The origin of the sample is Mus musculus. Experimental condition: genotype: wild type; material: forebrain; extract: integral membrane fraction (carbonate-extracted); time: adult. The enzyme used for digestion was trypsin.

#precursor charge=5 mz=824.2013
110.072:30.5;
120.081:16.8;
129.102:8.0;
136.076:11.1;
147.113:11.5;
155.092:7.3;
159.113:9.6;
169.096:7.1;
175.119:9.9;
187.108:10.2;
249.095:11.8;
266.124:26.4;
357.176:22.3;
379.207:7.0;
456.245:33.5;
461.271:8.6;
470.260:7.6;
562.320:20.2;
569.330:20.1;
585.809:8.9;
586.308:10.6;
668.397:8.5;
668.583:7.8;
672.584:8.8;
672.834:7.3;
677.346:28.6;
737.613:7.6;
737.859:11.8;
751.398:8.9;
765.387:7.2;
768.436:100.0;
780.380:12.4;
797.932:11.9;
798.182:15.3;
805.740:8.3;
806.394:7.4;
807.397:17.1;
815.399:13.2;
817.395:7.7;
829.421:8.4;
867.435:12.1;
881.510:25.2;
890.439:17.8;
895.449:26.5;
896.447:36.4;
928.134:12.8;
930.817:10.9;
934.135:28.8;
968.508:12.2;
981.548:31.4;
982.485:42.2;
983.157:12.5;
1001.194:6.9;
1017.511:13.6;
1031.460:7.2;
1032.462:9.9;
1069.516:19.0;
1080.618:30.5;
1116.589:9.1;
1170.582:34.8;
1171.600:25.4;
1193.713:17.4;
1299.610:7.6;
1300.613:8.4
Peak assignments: 147.113 -> y1; 461.271 -> y4; 562.320 -> y5; 677.346 -> y6; 895.449 -> y8; 982.485 -> y9; 1069.516 -> y10; 1170.582 -> y11; 266.124 -> b2; 379.207 -> b3; 807.397 -> b7; 672.834 -> b12^2+; 1300.613 -> b23^2+; 867.435 -> b23^3+; 896.447 -> b24^3+; 934.135 -> b25^3+; 983.157 -> b26^3+; 129.102 -> y1-18; 806.394 -> y7-18; 1299.610 -> y12-18; 249.095 -> b2-17; 110.072 -> imm(H); 120.081 -> imm(F)
Proposed peptide: HQLLEADISAHEDRLKDLNSQADSLM[+15.9949]TSSAFDTSQVK
P(correct): 90%
Runners-up: none in contention
Mods: oxidation on M26; Chemical formula: C172H278N50O65S; Explained intensity: 41%; Backbone bonds with an ion: 15 of 36; Species: Mus musculus; Residues the ladder does not order: H1-Q2, L4-D7, I8-E12, D13-D23, A30-F31, S34-V36